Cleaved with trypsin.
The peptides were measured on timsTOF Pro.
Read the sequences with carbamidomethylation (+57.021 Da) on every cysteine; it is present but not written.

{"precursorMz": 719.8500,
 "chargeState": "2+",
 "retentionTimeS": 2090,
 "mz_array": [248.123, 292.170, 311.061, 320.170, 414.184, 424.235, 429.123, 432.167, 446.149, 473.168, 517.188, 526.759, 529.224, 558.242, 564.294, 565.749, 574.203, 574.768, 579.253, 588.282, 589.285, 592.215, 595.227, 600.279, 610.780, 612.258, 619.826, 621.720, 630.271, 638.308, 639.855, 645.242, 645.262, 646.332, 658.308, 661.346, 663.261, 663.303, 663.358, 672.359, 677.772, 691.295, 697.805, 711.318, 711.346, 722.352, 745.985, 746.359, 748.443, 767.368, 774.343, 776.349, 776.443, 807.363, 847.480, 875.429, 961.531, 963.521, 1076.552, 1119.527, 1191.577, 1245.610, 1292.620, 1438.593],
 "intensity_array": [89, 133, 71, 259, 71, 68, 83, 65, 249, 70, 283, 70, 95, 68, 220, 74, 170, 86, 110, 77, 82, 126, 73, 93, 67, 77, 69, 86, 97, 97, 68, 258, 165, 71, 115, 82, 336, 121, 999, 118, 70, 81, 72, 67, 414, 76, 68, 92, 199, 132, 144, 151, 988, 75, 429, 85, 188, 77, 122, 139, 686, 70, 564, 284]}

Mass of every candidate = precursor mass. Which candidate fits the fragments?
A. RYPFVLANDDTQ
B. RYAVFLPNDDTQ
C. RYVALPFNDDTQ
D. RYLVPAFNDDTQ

Final answer: A, RYPFVLANDDTQ.

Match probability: 0.99
Matched peaks:
- y2, 248.123
- y5, 592.215
- y6, 663.261
- y7, 776.349
- y10, 1119.527
- b2, 320.170
- b4, 564.294
- b5, 663.358
- b6, 776.443
- b7, 847.480
- b8, 961.531
- b9, 1076.552
- b10, 1191.577
- b11, 1292.620
- y5-H2O, 574.203
- y6-H2O, 645.242
- b5-NH3, 646.332
- b11-NH3++, 638.308
- a6, 748.443
- precursor-NH3++, 711.346
- NDDT internal, 446.149